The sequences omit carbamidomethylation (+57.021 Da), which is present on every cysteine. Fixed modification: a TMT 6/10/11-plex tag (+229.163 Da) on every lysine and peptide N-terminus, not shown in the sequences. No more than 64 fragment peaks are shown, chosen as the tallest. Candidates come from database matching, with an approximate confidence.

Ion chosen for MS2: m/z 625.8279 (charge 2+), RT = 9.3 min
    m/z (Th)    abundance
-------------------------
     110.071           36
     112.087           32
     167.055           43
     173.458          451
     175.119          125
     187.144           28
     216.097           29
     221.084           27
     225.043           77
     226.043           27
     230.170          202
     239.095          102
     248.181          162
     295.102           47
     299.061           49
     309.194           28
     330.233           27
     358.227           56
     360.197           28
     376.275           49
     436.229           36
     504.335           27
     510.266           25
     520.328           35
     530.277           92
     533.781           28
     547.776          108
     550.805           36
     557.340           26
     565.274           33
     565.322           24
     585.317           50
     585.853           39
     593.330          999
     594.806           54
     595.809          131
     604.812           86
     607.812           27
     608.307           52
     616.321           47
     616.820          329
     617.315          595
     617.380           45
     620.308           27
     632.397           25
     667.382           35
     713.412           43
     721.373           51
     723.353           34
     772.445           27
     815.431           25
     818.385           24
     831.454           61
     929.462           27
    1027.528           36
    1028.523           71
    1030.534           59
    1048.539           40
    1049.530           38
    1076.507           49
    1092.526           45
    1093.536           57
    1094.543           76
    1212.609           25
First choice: QGDRENFR [high]
Modified residues: only the fixed ones; Molecular formula: C49[13C]4H84N17[15N]O17; Theoretical neutral mass: 1249.6366 Da; Precursor mass error: +3.7 ppm; Backbone bonds with an ion: 6 of 7; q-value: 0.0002; Protein: DDB1- and CUL4-associated factor 1 (DCAF1, Q9Y4B6); Position in protein: 272-279; Order not fixed by the main ion series: G2-D3
What each peak is: 112.087 [immonium R-NH3]; 175.119 [y1]; 230.170 [cleaved tag]; 330.233 [a1]; 358.227 [b1]; 436.229 [y3]; 530.277 [b3]; 565.274 [y4]; 616.820 [prec-H2O 2+]; 617.315 [prec-NH3 2+]; 721.373 [y5]; 818.385 [y6-H2O]; 929.462 [b6]

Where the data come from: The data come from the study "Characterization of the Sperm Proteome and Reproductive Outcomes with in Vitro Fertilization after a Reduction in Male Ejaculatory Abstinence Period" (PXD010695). Sample species: Homo sapiens. The sample: material: sperm from semen; clinical group: normal. The sample was digested using trypsin. Instrument: Orbitrap Fusion (fragmentation by HCD).